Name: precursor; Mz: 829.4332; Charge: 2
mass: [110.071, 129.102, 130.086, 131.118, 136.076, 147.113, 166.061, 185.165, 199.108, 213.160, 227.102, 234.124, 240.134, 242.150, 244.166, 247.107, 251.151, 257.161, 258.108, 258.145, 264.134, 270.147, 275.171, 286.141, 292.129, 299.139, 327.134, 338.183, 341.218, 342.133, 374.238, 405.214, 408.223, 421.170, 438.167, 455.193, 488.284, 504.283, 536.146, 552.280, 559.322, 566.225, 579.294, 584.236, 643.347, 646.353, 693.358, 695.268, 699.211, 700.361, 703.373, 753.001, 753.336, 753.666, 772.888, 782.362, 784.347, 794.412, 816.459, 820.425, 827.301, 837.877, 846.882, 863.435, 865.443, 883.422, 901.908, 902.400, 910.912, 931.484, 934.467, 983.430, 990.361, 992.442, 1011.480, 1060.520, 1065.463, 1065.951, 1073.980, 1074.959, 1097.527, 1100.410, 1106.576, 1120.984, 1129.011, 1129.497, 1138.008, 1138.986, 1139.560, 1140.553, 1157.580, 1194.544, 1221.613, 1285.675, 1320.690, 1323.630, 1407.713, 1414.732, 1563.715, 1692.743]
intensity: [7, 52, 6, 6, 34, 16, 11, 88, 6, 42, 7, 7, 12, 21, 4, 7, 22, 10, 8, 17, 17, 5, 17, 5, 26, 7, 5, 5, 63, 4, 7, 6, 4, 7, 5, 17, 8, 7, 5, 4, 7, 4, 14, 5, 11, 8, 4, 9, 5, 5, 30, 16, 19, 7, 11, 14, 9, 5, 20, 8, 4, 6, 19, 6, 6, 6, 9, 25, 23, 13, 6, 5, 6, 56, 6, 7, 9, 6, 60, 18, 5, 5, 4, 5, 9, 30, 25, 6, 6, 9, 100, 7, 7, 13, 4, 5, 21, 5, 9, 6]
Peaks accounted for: 147.113: y1, 408.223: y4, 693.358: y7, 794.412: y8, 865.443: y9, 1106.576: y11, 1221.613: y12, 1320.690: y13, 1407.713: y14, 772.888: y15++, 251.151: b2, 338.183: b3, 552.280: b5, 129.102: y1-H2O, 130.086: y1-NH3, 820.425: prec-H2O++, 110.071: imm. H
Assignment: IHSVDLQATGLDGFGK
Match confidence: high, 90%
Chemical formula: C73H116N20O24
Mass error: +2.8 ppm
Cleavages seen: 10 of 15
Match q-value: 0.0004
Neutral mass: 1656.852 Da
Residues the ladder does not order: L6-Q7, G10-D12, G13-G15

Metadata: Sample source (organism): Rattus norvegicus. The sample was digested using trypsin. Fragmentation by HCD; spectra measured on Orbitrap Exploris 480.